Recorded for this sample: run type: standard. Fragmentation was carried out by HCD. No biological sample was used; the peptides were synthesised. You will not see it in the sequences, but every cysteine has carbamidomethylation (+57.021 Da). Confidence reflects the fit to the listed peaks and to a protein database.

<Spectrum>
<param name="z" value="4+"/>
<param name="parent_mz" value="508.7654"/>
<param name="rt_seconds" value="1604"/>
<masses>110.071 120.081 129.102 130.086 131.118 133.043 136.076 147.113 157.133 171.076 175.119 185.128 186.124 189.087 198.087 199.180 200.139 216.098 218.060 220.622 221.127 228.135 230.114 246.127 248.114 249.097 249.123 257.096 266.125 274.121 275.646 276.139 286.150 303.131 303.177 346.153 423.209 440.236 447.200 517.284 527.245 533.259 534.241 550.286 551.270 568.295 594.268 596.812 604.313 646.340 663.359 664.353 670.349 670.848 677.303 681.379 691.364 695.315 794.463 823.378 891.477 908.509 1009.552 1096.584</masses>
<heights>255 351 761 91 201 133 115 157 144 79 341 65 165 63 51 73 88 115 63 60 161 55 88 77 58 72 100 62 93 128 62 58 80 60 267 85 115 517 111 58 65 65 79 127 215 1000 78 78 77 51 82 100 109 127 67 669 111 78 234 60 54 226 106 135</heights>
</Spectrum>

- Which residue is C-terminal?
  Arginine, written R.

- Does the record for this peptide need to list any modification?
  No modification to report.

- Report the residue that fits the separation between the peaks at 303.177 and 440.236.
  The peaks are 137.059 apart, matching histidine (H) with residue mass 137.059.

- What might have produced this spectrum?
  ICGKTFTQSTNLIQHQR
ID confidence: 99%

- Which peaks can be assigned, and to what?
  175.119 is y1; 303.177 is y2; 440.236 is y3; 220.622 is y3++; 568.295 is y4; 681.379 is y5; 794.463 is y6; 908.509 is y7; 1009.552 is y8; 1096.584 is y9; 274.121 is b2; 286.150 is y2-NH3; 423.209 is y3-NH3; 550.286 is y4-H2O; 551.270 is y4-NH3; 276.139 is y4-NH3++; 664.353 is y5-NH3; 891.477 is y7-NH3; 604.313 is y10-NH3++; 246.127 is a2; 171.076 is internal-ST-H2O; 186.124 is internal-GK; 189.087 is internal-ST; 198.087 is internal-QS-H2O; 200.139 is internal-NL-CO; 216.098 is internal-QS; 218.060 is internal-CG; 221.127 is internal-TF-CO; 228.135 is internal-NL; 230.114 is internal-TQ; 249.123 is internal-TF; 266.125 is internal-QH; 303.131 is internal-STN; 346.153 is internal-CGK; 447.200 is internal-CGKT; 110.071 is immonium H; 120.081 is immonium F; 133.043 is immonium C(cam)

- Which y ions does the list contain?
  y1, y2, y3, y4, y5, y6, y7, y8 and y9.

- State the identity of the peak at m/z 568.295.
  The ion at m/z 568.295 is y4, corresponding to the last 4 residues (QHQR), charge 1+.

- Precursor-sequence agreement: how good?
  Error +0.2 ppm vs. calculated m/z 508.7653.

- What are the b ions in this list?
  b2.